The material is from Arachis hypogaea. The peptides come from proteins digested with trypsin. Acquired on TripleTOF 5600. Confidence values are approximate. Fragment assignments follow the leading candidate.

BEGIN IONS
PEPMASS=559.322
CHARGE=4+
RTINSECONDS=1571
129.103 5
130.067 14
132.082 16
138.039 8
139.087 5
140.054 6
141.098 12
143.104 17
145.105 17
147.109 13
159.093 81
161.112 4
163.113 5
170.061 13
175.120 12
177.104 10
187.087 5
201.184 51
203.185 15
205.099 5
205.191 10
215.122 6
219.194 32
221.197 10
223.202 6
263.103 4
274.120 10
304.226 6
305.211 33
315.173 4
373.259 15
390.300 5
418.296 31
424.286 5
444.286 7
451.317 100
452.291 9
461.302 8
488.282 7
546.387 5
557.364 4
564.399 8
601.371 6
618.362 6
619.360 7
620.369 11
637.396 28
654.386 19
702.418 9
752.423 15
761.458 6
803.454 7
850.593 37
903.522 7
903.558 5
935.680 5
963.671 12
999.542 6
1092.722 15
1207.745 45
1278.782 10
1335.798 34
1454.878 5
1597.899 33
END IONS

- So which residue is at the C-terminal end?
  K (lysine).

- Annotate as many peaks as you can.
  y1 451.317
y2 637.396
y3 752.423
b1 418.296
b2 850.593
b3 963.671
b4 1092.722
b5 1207.745
b6 1278.782
b7 1335.798
b9 1597.899
y2-17 620.369
a1 390.300
a3 935.680
int. FD 263.103
int. K[iTRAQ8plex]L 546.387
Imm-W 159.093
tag ion 305.211

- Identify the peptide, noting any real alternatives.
  [iTRAQ8plex]-IK[iTRAQ8plex]LEDAGFDWK[iTRAQ8plex], probability 0.99

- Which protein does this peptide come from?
  Aldehyde dehydrogenase domain-containing protein (Ahy_B01g056972, A0A445B037), residues 295 to 305; the same sequence is also encoded elsewhere (other genes: 1).

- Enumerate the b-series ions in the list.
  b1, b2, b3, b4, b5, b6, b7 and b9.

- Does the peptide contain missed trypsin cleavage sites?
  1 skipped, after K2.

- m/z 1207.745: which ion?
  m/z 1207.745: b5, the first 5 residues (IKLED), charge 1+.